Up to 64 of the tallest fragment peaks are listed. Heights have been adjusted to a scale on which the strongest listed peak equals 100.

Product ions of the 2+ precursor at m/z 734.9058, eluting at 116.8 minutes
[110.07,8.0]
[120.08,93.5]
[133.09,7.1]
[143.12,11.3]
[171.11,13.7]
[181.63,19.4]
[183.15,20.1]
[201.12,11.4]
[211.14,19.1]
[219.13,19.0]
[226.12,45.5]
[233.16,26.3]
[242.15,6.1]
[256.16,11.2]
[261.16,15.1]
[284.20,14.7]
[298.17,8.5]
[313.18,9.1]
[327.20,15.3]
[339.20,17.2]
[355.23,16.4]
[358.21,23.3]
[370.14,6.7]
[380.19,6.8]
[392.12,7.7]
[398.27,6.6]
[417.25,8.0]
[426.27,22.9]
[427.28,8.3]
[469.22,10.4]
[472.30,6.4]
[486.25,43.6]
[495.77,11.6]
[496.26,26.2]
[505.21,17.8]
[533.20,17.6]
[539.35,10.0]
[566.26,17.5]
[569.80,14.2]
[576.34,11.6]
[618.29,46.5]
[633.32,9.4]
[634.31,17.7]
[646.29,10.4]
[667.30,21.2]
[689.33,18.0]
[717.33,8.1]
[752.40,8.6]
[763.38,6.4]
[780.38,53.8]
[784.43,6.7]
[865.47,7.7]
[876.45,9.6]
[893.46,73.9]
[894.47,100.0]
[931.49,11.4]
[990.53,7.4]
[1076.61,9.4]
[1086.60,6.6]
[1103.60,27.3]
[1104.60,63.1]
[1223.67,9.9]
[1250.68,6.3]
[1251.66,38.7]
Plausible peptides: {"DATIEHLLPIFLS": "98%"}
Modifications: none
Calculated mass: 1467.7973 Da
Error: -0.2 ppm
Intensity explained: 30%
Bond coverage: 6 of 12
Cleavage: one end was not made by the enzyme
Stretches of unproven order: D1-H6, L12-S13
Fragment assignments:
[110.07,8.0] <H immonium>
[120.08,93.5] <F immonium>
[133.09,7.1] <unassigned>
[143.12,11.3] <unassigned>
[171.11,13.7] <unassigned>
[181.63,19.4] <unassigned>
[183.15,20.1] <unassigned>
[201.12,11.4] <y(2)-H2O>
[211.14,19.1] <unassigned>
[219.13,19.0] <y(2)>
[226.12,45.5] <unassigned>
[233.16,26.3] <unassigned>
[242.15,6.1] <unassigned>
[256.16,11.2] <unassigned>
[261.16,15.1] <unassigned>
[284.20,14.7] <unassigned>
[298.17,8.5] <unassigned>
[313.18,9.1] <unassigned>
[327.20,15.3] <unassigned>
[339.20,17.2] <unassigned>
[355.23,16.4] <unassigned>
[358.21,23.3] <internal-PIF>
[370.14,6.7] <unassigned>
[380.19,6.8] <internal-IEH>
[392.12,7.7] <unassigned>
[398.27,6.6] <unassigned>
[417.25,8.0] <unassigned>
[426.27,22.9] <unassigned>
[427.28,8.3] <unassigned>
[469.22,10.4] <unassigned>
[472.30,6.4] <unassigned>
[486.25,43.6] <unassigned>
[495.77,11.6] <b(9)(2+)>
[496.26,26.2] <unassigned>
[505.21,17.8] <unassigned>
[533.20,17.6] <unassigned>
[539.35,10.0] <unassigned>
[566.26,17.5] <unassigned>
[569.80,14.2] <unassigned>
[576.34,11.6] <y(5)>
[618.29,46.5] <unassigned>
[633.32,9.4] <unassigned>
[634.31,17.7] <unassigned>
[646.29,10.4] <unassigned>
[667.30,21.2] <b(6)>
[689.33,18.0] <unassigned>
[717.33,8.1] <unassigned>
[752.40,8.6] <unassigned>
[763.38,6.4] <unassigned>
[780.38,53.8] <b(7)>
[784.43,6.7] <unassigned>
[865.47,7.7] <a(8)>
[876.45,9.6] <unassigned>
[893.46,73.9] <b(8)>
[894.47,100.0] <unassigned>
[931.49,11.4] <unassigned>
[990.53,7.4] <b(9)>
[1076.61,9.4] <unassigned>
[1086.60,6.6] <unassigned>
[1103.60,27.3] <b(10)>
[1104.60,63.1] <unassigned>
[1223.67,9.9] <unassigned>
[1250.68,6.3] <b(11)>
[1251.66,38.7] <unassigned>

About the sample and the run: The biological source of the sample is Arabidopsis thaliana. Sample details: genotype: DCS2 overexpression (YFP tag); treatment: immunoprecipitation bait DCS2 (YFP tag). Enzymatic digestion was performed using trypsin. Instrument: Orbitrap Fusion; fragmentation: HCD.